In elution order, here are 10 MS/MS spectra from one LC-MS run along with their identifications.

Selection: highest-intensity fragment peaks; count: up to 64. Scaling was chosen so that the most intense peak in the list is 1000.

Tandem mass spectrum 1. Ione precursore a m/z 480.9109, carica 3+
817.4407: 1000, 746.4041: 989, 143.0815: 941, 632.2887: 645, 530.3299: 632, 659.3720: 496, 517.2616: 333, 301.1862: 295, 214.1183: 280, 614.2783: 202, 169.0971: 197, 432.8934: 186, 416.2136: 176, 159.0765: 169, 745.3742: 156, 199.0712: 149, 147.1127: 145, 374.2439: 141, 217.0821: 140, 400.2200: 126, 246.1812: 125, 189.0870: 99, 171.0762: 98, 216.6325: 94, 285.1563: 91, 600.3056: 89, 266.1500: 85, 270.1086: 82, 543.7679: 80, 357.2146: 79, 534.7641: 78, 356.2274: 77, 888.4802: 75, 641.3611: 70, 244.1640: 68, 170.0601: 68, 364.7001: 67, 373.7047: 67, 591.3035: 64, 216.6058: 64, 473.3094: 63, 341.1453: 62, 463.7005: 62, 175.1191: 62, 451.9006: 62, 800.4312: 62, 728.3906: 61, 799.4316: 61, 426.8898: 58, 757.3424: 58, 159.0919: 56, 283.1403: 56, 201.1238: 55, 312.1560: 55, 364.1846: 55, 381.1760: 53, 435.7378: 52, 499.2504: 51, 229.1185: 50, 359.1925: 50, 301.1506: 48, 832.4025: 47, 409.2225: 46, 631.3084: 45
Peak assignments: y(1) (175.1191), a(3) (214.1183), y(10)+++ (432.8934), y(11)+++ (451.9006), y(8)-H2O++ (534.7641), y(8)++ (543.7679), y(9)-H2O++ (591.3035), y(9)++ (600.3056)
Match: SGPLEEPERDRR (probable, 90%)
Calculated mass: 1439.7117 Da
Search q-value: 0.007
Organism: Bos taurus
Observed mass: 1439.711 Da
Stretches of unproven order: E5-R11
Probable second peptide in the scan: AAASEGVQVK/2 at m/z 480.26, with b(2) (143.0815), y(1) (147.1127), y(2) (246.1812), b(4) (301.1506), y(4) (473.3094), y(5) (530.3299), y(6) (659.3720), y(7) (746.4041), y(8) (817.4407), y(9) (888.4802)

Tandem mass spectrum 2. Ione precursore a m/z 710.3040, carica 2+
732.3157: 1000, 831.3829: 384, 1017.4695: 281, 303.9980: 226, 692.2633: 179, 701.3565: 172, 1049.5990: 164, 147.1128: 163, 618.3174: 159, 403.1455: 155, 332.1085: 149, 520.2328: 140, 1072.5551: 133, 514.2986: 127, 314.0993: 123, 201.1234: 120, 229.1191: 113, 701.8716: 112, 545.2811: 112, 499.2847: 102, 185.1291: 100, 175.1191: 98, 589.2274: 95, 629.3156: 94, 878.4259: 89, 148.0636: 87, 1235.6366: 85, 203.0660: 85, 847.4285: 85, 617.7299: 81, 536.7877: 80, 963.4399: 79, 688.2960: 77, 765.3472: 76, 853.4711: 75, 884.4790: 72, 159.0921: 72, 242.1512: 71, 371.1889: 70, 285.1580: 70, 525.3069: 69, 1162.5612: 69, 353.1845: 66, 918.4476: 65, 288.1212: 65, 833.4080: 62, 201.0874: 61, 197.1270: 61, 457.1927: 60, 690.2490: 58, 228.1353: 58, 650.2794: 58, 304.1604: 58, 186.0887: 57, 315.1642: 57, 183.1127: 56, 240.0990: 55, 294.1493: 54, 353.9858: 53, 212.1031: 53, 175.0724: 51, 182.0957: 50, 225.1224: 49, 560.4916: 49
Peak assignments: W immonium (159.0921), a(2) (175.0724), y(1) (175.1191), b(2) (203.0660), internal SEA (288.1212), y(2) (304.1604), b(3)-H2O (314.0993), b(3) (332.1085), b(4) (403.1455), y(4) (520.2328), b(5) (589.2274), b(6) (688.2960), y(6) (732.3157), y(7) (831.3829), y(8) (1017.4695)
Match: DSEAWVPDSEER (confident, 99%)
Calculated mass: 1418.5950 Da
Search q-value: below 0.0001
Organism: Bos taurus
Observed mass: 1418.593 Da
Stretches of unproven order: D1-S2, P7-D8, S9-E10

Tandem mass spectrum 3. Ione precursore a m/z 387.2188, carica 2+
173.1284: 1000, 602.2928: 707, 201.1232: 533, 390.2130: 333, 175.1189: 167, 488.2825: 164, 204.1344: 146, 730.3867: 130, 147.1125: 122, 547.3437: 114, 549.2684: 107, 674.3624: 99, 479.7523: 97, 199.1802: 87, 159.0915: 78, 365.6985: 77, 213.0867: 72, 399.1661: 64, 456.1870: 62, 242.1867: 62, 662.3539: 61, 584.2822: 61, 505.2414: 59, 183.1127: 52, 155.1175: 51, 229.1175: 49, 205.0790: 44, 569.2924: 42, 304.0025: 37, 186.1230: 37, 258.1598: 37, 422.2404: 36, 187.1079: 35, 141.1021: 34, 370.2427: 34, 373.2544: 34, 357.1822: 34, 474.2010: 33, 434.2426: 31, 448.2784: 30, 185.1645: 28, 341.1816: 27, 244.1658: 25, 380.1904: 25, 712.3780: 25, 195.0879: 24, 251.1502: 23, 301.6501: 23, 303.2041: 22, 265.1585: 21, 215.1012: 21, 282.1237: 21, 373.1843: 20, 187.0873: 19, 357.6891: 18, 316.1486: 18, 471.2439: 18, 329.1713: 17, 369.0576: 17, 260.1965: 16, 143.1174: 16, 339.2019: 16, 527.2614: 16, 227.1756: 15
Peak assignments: y(1) (147.1125), W immonium (159.0915), y(2)-H2O (186.1230), y(2)-NH3 (187.1079), y(2) (204.1344), a(2) (258.1598), y(3) (303.2041), y(6)-NH3++ (329.1713), y(5) (488.2825), y(6) (674.3624)
Match: VWANVGK (probable, 90%)
Calculated mass: 772.4232 Da
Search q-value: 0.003
Organism: Bos taurus
Observed mass: 772.423 Da
Stretches of unproven order: A3-N4
Probable second peptide in the scan: TVDLKPDWGK/3 at m/z 386.88, with b(2) (201.1232), b(3) (316.1486), y(3) (390.2130), y(4) (505.2414), y(5) (602.2928), y(6) (730.3867)

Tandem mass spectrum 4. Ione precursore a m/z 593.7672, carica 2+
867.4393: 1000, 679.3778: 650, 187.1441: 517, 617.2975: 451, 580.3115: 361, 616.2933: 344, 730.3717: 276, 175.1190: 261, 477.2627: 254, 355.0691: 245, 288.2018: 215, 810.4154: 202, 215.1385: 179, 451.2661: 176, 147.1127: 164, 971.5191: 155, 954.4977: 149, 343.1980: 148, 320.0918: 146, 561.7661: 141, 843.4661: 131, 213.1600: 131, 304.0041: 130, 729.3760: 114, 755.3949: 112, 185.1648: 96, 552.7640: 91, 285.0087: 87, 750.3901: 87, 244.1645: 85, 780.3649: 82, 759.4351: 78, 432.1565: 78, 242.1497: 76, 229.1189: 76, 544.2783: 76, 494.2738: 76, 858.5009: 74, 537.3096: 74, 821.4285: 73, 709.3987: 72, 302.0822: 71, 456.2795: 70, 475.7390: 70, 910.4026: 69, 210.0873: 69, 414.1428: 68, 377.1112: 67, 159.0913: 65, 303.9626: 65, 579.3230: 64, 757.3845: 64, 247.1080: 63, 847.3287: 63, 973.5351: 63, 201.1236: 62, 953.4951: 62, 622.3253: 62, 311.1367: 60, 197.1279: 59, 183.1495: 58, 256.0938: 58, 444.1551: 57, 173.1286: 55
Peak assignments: y(1) (175.1190), b(3)-CH4SO (256.0938), y(2) (288.2018), b(3)-H2O (302.0822), b(3) (320.0918), b(4) (377.1112), b(5)-CH4SO (444.1551), y(3) (451.2661), p-CH4SO++ (561.7661), y(4) (580.3115), y(5) (679.3778), y(6) (810.4154), y(7) (867.4393)
Match: DGM[+15.9949]GMVEYLR (confident, 99%)
Calculated mass: 1185.5158 Da
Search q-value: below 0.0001
Observed mass: 1185.520 Da
Stretches of unproven order: D1-M3

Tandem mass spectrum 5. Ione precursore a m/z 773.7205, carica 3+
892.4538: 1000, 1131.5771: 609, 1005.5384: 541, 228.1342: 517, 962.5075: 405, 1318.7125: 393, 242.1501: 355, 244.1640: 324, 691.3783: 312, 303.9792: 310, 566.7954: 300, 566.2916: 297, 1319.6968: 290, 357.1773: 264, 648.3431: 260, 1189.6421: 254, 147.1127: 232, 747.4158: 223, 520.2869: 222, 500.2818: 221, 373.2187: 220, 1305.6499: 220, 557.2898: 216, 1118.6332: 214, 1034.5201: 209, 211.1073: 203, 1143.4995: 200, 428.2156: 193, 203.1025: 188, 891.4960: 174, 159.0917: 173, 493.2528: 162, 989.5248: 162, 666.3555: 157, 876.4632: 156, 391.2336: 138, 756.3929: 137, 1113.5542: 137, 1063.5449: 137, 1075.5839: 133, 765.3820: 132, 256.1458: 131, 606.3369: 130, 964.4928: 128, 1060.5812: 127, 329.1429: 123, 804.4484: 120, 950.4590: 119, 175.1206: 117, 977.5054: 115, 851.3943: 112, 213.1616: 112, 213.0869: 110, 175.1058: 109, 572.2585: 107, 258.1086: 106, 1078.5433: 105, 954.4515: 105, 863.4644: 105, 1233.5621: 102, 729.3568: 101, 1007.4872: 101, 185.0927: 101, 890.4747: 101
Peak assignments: a(2) (175.1058), y(1) (175.1206), b(2)-H2O (185.0927), b(2) (203.1025), y(3) (373.2187), y(4) (520.2869), y(10)-H2O++ (557.2898), y(10)++ (566.2916), y(10)++ 13C (566.7954), y(5) (648.3431), y(6) (747.4158), y(7) (876.4632), y(8) (977.5054), y(9) (1034.5201), y(10)-H2O (1113.5542), y(10) (1131.5771)
Match: TTSSPDVTLATNPGTEVQFPTR (probable, 90%)
Calculated mass: 2318.1390 Da
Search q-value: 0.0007
Organism: Bos taurus
Observed mass: 2318.140 Da
Stretches of unproven order: S3-N12, P20-T21
Probable second peptide in the scan: VQEAINSLGGSVFPK/2 at m/z 773.42, with y(1) (147.1127), b(2) (228.1342), y(2) (244.1640), b(3) (357.1773), y(3) (391.2336), b(4) (428.2156), y(7) (691.3783), y(9) (891.4960), y(10) (1005.5384)

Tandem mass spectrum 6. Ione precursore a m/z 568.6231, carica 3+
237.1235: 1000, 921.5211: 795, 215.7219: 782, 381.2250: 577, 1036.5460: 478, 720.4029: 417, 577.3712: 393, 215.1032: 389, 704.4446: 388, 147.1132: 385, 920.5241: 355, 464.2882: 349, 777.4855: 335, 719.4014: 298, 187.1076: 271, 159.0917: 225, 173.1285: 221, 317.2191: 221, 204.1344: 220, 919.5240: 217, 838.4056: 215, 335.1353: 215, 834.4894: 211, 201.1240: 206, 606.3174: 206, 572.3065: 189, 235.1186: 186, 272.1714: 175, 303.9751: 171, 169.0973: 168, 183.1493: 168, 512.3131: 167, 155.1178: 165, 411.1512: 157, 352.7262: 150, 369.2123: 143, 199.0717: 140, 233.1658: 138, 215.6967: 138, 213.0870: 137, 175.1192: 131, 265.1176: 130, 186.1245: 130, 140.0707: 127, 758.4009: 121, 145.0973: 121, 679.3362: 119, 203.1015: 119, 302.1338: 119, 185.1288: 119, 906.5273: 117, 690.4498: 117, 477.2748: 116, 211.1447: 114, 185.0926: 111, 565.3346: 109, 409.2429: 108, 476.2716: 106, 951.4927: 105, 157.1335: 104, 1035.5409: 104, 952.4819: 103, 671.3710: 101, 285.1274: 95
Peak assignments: y(1) (147.1132), W immonium (159.0917), a(2) (237.1235), b(2) (265.1176), internal YNG (335.1353), y(6)++ (352.7262), y(3) (381.2250), y(4)-NH3 (477.2748), y(6) (704.4446), y(8) (919.5240)
Match: TYNGYWNTPLLPHK (probable, 90%)
Calculated mass: 1702.8467 Da
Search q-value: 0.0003
Organism: Bos taurus
Observed mass: 1702.847 Da
Stretches of unproven order: T1-Y2, N3-W6, N7-T8, P9-L11, P12-H13

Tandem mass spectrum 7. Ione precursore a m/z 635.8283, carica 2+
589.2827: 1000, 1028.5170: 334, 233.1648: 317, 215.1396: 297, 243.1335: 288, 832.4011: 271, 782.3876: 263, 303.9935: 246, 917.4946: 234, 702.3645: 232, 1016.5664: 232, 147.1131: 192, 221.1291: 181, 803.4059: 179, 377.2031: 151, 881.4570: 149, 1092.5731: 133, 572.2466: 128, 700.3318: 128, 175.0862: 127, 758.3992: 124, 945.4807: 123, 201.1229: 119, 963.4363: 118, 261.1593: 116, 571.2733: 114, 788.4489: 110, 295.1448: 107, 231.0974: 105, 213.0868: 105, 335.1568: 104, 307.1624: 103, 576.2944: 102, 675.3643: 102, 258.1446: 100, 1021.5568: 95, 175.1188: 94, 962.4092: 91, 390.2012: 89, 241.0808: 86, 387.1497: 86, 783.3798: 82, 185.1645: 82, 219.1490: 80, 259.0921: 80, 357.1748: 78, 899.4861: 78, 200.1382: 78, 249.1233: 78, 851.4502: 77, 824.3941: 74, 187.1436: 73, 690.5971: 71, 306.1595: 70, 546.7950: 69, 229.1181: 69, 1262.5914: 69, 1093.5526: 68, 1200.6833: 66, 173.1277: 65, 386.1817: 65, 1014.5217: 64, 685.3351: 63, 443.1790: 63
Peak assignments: y(1) (147.1131), a(2) (215.1396), b(2) (243.1335), y(2)-NH3 (258.1446), b(3) (390.2012), y(6) (782.3876), y(7) (881.4570), y(8) (1028.5170)
Match: LEFVC[+57.0215]SFLQK (probable, 90%)
Calculated mass: 1269.6427 Da
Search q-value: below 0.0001
Organism: Bos taurus
Observed mass: 1269.642 Da
Stretches of unproven order: L1-E2, C5-Q9
Probable second peptide in the scan: LFTFHADIC[+57.0215]TLPDTEK/3 at m/z 636.64, with b(2) (261.1593), y(3) (377.2031), y(5) (589.2827), y(6) (702.3645), b(7) (832.4011), b(8) (945.4807), y(11) (1262.5914)

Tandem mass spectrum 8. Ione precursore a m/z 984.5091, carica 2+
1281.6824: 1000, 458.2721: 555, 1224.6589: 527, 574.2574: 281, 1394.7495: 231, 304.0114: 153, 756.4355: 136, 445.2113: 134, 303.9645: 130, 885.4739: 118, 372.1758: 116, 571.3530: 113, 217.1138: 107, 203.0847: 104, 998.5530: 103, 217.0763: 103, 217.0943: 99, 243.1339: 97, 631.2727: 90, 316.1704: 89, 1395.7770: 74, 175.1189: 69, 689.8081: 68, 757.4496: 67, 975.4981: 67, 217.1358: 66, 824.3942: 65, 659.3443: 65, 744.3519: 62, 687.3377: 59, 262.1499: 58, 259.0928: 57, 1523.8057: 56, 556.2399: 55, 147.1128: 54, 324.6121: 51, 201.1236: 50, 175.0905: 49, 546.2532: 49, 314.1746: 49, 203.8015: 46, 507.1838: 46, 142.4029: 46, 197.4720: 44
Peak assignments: a(2) (175.0905), y(1) (175.1189), b(2) (203.0847), internal IE (243.1339), internal EE (259.0928), y(2) (262.1499), b(3) (316.1704), internal IEE (372.1758), b(4) (445.2113), y(4) (458.2721), b(5)-H2O (556.2399), y(5) (571.3530), b(5) (574.2574), a(6) (659.3443), b(6) (687.3377), b(7) (744.3519), y(7) (756.4355), y(8) (885.4739), p-H2O++ (975.4981), y(9) (998.5530), y(11) (1224.6589), y(12) (1281.6824), y(13) (1394.7495), y(14) (1523.8057)
Match: AMIEEIGPELEGQIPVSR (confident, 99%)
Calculated mass: 1967.0034 Da
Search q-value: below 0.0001
Organism: Bos taurus
Observed mass: 1967.004 Da
Stretches of unproven order: A1-M2, P8-E9, G12-Q13, P15-V16

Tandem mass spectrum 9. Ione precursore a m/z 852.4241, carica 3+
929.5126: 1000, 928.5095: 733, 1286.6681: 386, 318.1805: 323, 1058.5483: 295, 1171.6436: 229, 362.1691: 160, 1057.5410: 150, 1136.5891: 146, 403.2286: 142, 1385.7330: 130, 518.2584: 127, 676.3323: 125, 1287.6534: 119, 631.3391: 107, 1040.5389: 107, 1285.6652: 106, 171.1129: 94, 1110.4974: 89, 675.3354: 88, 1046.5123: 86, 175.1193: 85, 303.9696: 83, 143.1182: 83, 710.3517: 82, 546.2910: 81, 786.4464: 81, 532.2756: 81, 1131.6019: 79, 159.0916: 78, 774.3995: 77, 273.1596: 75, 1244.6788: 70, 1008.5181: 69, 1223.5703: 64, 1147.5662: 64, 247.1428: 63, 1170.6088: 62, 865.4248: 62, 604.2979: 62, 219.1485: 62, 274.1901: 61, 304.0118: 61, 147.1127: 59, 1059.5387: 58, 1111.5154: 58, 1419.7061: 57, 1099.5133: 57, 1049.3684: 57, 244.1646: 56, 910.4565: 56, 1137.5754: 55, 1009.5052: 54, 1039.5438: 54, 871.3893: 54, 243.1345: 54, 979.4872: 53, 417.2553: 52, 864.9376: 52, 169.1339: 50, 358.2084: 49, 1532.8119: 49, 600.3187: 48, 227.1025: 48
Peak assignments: y(1) (147.1127), y(2) (244.1646), b(3) (358.2084), y(5) (600.3187), y(12)++ (710.3517), b(9) (1008.5181), b(19)++ (1099.5133), y(9) (1110.4974), b(10) (1136.5891), b(20)-H2O++ (1147.5662), y(10) (1223.5703), y(12) (1419.7061)
Match: LFPHEVADVQPVLDM[+15.9949]FTNQNPK (probable, 90%)
Calculated mass: 2554.2526 Da
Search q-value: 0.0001
Organism: Bos taurus
Observed mass: 2554.250 Da
Stretches of unproven order: L1-P3, H4-V9, P11-V12, D14-T17, N18-Q19
Probable second peptide in the scan: AVFVDLEPTVIDEVR/2 at m/z 851.46, with b(2) (171.1129), y(1) (175.1193), y(2) (274.1901), b(3) (318.1805), y(3) (403.2286), y(4) (518.2584), b(5) (532.2756), y(5) (631.3391), b(7) (774.3995), y(8) (928.5095), y(11) (1285.6652)

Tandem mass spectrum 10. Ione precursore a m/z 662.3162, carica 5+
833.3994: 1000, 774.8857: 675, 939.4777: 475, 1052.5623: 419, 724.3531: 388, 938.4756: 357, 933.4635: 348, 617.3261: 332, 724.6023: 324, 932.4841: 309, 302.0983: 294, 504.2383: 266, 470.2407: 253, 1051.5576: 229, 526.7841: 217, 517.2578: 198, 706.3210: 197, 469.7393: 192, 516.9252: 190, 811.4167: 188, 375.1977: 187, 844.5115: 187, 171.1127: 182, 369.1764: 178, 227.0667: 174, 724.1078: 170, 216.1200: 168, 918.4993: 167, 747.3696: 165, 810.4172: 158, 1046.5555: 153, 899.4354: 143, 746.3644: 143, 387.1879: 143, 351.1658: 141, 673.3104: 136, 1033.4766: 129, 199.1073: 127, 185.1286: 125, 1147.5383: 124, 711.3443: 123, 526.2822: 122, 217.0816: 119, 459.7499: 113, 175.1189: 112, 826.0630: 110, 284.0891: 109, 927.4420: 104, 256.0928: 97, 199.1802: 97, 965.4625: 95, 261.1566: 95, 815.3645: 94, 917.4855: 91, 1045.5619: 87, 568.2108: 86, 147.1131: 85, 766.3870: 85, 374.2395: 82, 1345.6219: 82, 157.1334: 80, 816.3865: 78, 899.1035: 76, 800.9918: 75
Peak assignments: y(1) (147.1131), a(2) (217.0816), b(2)-H2O (227.0667), y(2) (261.1566), b(3)-H2O (284.0891), b(3) (302.0983), y(3) (374.2395), y(13)+++ (516.9252), y(13)+++ 13C (517.2578), y(13)++ (774.8857), b(8)-H2O (815.3645), y(22)+++ (899.1035), y(22)+++ 13C (899.4354), y(8) (1033.4766)
Match: EDGLPTGYLFVWHEDPPAHLFEHMDLNK (probable, 90%)
Calculated mass: 3306.5444 Da
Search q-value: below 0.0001
Organism: Bos taurus
Observed mass: 3306.545 Da
Stretches of unproven order: E1-G3, L4-T6, G7-D15, P16-L20, F21-D25

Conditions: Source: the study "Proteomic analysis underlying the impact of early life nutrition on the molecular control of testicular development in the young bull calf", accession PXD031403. The biological material was derived from Bos taurus. Holstein bull calves were fed a high or moderate plane of nutrition for the first 12 weeks of life. Testes parenchyma proteomes were compared to see how early life nutrition affects testicular development. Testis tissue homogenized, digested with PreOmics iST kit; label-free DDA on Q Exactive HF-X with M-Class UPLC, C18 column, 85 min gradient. Conditions of this sample: material: testes parenchyma. Digest: trypsin. MS/MS fragmentation: HCD.